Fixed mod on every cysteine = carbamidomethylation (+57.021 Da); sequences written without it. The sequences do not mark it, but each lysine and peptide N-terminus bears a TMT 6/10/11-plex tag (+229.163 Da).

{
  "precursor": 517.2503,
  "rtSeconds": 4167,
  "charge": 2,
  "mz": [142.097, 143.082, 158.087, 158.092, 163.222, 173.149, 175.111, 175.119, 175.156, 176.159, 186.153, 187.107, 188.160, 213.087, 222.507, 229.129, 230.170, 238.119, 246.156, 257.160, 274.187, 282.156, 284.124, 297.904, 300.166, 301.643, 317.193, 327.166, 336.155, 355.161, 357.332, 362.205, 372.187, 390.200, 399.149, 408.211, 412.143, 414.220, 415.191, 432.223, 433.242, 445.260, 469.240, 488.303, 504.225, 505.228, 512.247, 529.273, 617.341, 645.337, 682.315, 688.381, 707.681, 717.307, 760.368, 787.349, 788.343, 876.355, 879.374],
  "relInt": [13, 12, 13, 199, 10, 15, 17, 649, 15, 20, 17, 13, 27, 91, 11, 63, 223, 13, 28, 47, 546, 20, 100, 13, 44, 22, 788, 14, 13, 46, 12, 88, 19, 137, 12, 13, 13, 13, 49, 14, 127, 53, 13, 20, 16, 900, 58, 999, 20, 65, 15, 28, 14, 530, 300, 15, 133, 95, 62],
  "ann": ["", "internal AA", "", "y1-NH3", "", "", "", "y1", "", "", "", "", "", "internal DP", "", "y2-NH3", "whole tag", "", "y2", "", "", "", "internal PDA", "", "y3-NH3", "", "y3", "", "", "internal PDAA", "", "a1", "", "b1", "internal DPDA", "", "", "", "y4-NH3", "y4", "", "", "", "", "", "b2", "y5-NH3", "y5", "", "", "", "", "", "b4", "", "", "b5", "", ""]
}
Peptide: CDPDAAR
Confidence in the match: 0.99
Chemical formula: C38[13C]4H69N12[15N]O15S; Theoretical neutral mass: 1032.4861 Da; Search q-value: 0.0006; Residues the ladder does not order: none

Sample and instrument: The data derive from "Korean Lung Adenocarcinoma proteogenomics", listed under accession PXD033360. Sample source (organism): Homo sapiens. Sample details: material: lung tissue; clinical group: never-smoker lung adenocarcinoma without EGFR or ALK alteration; extract: tryptic peptides, high-pH reversed-phase fraction, global proteome; fraction: 24. Digestion protease: trypsin. Instrument used: Q Exactive. Fragmentation used: HCD.